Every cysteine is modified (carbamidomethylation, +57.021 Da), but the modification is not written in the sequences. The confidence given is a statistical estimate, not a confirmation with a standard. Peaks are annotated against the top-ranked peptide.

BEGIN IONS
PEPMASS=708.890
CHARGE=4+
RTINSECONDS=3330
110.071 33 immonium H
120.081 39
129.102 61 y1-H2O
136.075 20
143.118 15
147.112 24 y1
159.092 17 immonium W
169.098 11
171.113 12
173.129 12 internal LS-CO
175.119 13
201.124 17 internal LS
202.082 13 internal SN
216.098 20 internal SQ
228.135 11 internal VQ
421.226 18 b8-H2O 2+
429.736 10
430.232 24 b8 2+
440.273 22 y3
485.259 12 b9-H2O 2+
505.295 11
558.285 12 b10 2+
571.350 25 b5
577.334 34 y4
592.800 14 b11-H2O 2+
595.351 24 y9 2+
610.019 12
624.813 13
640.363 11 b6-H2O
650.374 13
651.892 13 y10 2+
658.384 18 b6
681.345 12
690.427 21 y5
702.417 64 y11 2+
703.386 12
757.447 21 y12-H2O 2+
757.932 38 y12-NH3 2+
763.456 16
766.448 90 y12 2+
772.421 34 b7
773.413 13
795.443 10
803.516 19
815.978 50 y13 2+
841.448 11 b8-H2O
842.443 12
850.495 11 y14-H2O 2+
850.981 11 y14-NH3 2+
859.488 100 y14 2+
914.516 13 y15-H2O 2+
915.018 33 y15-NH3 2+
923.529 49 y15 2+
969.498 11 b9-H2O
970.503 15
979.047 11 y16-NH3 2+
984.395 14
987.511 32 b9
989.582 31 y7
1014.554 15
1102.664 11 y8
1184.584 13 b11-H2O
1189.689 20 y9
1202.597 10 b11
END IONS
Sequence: KLSELSNSQQSVQTLSLWLIHHRK, 0.99
Formula: C125H206N38O37
Monoisotopic mass: 2831.5406 Da
Cleavages seen: 17 of 23
Precursor neutral mass: 2831.531 Da
Order not shown by the fragments: K1-L5, W18-L19, H22-R23

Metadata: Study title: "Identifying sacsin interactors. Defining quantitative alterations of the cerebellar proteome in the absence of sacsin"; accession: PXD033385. Species in the dataset: Homo sapiens and Mus musculus. Sample conditions: strain: C57BL/6; material: cerebellum; genotype: wild type; extract: whole tissue lysate (8 M urea); method: Orbitrap Exploris 480. The protease here was trypsin. Dissociation method: HCD.